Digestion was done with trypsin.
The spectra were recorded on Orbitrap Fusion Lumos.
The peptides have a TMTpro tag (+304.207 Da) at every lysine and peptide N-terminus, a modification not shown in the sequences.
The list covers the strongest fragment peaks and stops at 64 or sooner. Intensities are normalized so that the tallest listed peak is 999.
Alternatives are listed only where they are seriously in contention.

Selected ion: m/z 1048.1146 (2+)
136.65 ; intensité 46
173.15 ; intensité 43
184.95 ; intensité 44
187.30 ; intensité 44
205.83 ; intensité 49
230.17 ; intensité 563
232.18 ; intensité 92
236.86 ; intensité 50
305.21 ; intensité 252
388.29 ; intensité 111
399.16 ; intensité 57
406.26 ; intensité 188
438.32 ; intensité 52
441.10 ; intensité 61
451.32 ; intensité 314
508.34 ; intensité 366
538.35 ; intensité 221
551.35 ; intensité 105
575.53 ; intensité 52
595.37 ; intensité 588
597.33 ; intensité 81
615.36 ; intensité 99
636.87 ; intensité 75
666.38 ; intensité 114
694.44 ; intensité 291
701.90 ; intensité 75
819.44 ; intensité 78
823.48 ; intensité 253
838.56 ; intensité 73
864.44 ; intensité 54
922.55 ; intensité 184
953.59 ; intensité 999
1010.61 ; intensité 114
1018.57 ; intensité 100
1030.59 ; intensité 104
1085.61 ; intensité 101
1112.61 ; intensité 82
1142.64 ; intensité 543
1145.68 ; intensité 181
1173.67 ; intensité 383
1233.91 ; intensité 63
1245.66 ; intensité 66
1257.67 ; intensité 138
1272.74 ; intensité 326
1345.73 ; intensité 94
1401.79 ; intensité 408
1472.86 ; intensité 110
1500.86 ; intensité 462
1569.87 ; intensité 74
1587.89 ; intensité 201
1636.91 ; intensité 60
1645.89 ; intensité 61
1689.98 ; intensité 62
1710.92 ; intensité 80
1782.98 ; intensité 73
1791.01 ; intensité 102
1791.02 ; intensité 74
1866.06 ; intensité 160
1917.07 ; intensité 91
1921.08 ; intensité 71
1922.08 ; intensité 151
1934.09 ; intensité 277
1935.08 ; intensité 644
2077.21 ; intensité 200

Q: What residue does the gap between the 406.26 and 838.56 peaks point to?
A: The gap comes to 432.30. The residue that fits is lysine (K) with a TMTpro tag, residue mass 432.30.

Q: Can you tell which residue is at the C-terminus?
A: Lysine, K.

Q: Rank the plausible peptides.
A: TKDGYVEVSGK [0.99]

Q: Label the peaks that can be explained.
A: cleaved tag at 305.21, b1 at 406.26, y1 at 451.32, y2 at 508.34, y3 at 595.37, b6^2 at 636.87, y4 at 694.44, y5 at 823.48, b2 at 838.56, y6 at 922.55, b3 at 953.59, b4 at 1010.61, y7 at 1085.61, y8 at 1142.64, a5 at 1145.68, b5 at 1173.67, y9 at 1257.67, b6 at 1272.74, b7 at 1401.79, a8 at 1472.86, b8 at 1500.86, b9-H2O at 1569.87, b9 at 1587.89, y10 at 1689.98

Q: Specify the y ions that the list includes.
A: y1, y2, y3, y4, y5, y6, y7, y8, y9 and y10.